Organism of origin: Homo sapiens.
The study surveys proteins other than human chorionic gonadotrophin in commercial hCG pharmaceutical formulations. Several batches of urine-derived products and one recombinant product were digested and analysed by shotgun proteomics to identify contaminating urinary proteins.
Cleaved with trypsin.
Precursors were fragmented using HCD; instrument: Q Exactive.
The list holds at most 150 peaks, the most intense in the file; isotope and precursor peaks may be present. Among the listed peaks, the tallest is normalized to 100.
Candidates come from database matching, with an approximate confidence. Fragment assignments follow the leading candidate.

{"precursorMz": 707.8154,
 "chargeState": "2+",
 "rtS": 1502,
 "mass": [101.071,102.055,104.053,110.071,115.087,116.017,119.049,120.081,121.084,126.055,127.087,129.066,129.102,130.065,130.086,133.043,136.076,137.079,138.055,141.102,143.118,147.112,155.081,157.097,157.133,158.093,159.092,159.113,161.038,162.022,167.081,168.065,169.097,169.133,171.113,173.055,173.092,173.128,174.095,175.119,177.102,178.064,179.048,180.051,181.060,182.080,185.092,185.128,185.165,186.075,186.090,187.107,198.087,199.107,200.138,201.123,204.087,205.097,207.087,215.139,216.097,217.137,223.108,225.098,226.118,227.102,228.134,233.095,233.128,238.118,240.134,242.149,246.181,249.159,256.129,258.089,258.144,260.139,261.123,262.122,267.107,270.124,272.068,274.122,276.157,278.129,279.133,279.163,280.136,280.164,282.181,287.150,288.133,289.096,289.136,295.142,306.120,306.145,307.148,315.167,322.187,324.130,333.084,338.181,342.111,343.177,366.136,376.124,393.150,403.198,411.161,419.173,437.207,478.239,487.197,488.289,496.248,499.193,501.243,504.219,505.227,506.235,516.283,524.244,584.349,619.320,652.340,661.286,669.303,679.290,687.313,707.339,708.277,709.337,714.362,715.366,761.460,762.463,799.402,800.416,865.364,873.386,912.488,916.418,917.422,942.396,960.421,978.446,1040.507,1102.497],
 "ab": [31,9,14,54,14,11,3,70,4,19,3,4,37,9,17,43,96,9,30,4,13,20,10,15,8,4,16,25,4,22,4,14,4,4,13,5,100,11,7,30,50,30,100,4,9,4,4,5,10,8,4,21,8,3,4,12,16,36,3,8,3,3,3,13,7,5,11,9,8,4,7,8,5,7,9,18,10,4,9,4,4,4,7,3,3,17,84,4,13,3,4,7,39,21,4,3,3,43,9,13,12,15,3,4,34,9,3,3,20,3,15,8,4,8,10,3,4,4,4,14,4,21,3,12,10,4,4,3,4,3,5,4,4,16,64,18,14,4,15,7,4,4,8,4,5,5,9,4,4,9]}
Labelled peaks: 179.048 y1, 136.076 immonium Y, 120.081 immonium F, 110.071 immonium H, 177.102 a2, 306.145 b3, 133.043 immonium C(cam), 288.133 b3-18, 205.097 b2, 342.111 y2, 324.130 GEH internal, 411.161 GEHS internal, 104.053 immonium M, 137.079 immonium Y+i, 102.055 immonium E, 307.148 b3+i, 960.421 b9, 419.173 b4-18, 121.084 immonium F+i, 289.136 b3-18+i, 338.181 HSI internal, 501.243 HSIY internal, 161.038 y1-18, 978.446 y8, 180.051 y1+i, 873.386 b8, 403.198 TMIG internal, 679.290 y5, 306.120 GEH-18 internal
Ranking: {"GFTMIGEHSIYC[Carbamidomethyl]": "99%"}
Modifications: carbamidomethylation on C12
Molecular formula: C62H91N15O19S2
Calculated mass: 1413.6057 Da
Bonds covered: 8 of 11
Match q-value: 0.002
Protein match: Complement decay-accelerating factor (CD55, P08174)
Location: 256-267
Organism: Homo sapiens
Observed mass: 1413.616 Da
Specificity: one end was not made by the enzyme
Order not shown by the fragments: G1-F2, I5-E7